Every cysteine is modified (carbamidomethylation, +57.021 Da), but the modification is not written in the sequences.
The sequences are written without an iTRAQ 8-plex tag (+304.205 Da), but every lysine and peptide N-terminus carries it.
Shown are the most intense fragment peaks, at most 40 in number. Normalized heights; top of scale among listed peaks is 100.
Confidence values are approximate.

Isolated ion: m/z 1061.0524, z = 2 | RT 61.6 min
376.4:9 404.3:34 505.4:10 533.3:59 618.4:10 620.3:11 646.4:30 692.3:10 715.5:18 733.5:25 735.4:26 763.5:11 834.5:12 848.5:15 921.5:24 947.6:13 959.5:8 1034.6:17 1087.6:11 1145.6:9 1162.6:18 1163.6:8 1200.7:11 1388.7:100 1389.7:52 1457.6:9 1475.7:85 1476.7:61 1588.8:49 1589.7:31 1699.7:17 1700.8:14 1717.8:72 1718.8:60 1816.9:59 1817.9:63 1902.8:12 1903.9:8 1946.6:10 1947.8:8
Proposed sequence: VEISPEQLSAASTEAER - secure, 99%
Modified residues: only the fixed ones | Formula: C82[13C]7H149N24[15N]O34 | Calculated monoisotopic mass: 2120.0904 Da | Precursor error: -0.1 ppm | Bonds covered: 10 of 16 | From protein: Lys-63-specific deubiquitinase BRCC36 (Brcc3, B2RYM5) | Measured neutral mass: 2120.090 Da | Order not shown by the fragments: P5-E6, S12-R17
Peak annotations: 376.4 is a1; 404.3 is b1; 505.4 is a2; 533.3 is b2; 618.4 is a3; 646.4 is b3; 692.3 is y6; 715.5 is b4-H2O; 733.5 is b4; 763.5 is y7; 834.5 is y8; 921.5 is y9; 959.5 is b6; 1034.6 is y10; 1087.6 is b7; 1145.6 is y11-NH3; 1162.6 is y11; 1163.6 is y11 isotope; 1200.7 is b8; 1388.7 is y13; 1389.7 is y13 isotope; 1457.6 is y14-H2O; 1475.7 is y14; 1476.7 is y14 isotope; 1588.8 is y15; 1589.7 is y15 isotope; 1699.7 is y16-H2O; 1700.8 is y16-H2O isotope; 1717.8 is y16; 1718.8 is y16 isotope

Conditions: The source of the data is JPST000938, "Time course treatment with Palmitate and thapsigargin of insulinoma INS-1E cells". Species: Rattus rattus. Recorded for this sample: material: INS-1E insulinoma cells; strain: INS-1E. For digestion, trypsin was used. Mass spectrometer: LTQ Orbitrap Velos. Fragmentation method: CID. Fragment m/z values are accurate only to about 0.5.